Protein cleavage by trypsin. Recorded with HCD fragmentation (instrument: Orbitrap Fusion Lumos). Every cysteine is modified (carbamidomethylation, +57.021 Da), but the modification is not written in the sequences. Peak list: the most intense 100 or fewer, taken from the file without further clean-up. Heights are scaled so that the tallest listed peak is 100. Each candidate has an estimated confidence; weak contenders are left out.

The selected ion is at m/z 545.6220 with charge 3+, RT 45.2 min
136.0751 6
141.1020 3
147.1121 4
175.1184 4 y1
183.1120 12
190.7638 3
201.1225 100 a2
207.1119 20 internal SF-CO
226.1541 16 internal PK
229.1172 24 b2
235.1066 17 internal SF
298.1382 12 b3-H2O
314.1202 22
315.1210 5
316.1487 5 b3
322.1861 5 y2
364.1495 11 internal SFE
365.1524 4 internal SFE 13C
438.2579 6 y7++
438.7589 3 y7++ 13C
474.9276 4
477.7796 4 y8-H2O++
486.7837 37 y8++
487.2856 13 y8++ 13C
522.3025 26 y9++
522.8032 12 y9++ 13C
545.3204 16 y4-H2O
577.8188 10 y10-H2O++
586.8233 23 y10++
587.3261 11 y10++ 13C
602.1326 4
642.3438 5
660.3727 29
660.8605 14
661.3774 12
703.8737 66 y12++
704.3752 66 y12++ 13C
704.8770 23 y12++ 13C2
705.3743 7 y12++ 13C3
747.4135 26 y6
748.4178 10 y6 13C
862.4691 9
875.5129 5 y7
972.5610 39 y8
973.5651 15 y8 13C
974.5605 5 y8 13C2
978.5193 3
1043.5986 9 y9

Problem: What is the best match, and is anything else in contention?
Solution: DLSFEAPKSPQIFR
ID confidence: very strong, 99%